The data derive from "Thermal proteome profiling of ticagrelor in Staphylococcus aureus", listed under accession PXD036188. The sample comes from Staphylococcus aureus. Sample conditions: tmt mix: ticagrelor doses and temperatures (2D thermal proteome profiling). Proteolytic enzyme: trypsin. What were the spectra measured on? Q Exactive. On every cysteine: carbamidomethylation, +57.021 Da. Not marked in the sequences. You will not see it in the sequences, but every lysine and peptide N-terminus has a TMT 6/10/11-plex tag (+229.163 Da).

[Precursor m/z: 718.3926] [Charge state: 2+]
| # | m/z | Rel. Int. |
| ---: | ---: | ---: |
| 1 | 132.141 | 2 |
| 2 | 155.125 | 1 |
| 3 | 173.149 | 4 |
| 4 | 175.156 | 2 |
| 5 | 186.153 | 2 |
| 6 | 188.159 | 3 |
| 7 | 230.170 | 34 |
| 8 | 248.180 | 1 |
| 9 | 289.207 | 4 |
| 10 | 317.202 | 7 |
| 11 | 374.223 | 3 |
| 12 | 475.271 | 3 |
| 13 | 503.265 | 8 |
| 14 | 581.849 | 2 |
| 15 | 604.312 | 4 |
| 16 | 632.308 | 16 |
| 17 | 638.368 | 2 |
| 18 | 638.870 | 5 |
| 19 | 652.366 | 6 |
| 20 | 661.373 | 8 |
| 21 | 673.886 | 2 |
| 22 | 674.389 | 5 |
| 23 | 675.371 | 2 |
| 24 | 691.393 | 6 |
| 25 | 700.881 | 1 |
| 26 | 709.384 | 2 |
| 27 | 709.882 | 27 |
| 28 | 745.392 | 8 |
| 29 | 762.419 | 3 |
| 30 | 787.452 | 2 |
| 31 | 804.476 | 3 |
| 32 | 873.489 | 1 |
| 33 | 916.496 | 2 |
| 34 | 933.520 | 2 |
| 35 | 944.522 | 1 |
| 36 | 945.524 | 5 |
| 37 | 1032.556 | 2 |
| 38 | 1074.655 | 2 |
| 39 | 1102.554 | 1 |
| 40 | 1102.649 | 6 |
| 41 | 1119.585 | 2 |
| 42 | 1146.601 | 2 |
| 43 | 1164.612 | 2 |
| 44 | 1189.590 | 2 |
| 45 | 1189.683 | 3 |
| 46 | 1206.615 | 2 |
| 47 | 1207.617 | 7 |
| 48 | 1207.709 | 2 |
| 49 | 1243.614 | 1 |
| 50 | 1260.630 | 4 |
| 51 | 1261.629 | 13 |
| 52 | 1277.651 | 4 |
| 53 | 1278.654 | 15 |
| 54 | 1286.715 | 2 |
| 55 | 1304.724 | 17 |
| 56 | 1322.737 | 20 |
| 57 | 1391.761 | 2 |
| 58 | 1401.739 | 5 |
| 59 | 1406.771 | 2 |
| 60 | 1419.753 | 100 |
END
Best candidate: SGEEIKSNN [99%]
Formula: C54[13C]8H104N14[15N]2O22; Calculated monoisotopic mass: 1434.7720 Da; Precursor mass error: -1.0 ppm; Intensity explained: 37%; Cleavages seen: 8 of 8; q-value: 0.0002
Fragment ions: 230.170 whole tag | 289.207 a1 | 317.202 b1 | 374.223 b2 | 475.271 a3 | 503.265 b3 | 604.312 a4 | 632.308 b4 | 652.366 b8²⁺ | 691.393 y4 | 709.384 p-H2O²⁺ | 709.882 p-NH3²⁺ | 745.392 b5 | 787.452 y5-NH3 | 804.476 y5 | 916.496 y6-NH3 | 933.520 y6 | 1074.655 a6 | 1102.554 y8-NH3 | 1102.649 b6 | 1119.585 y8 | 1189.683 b7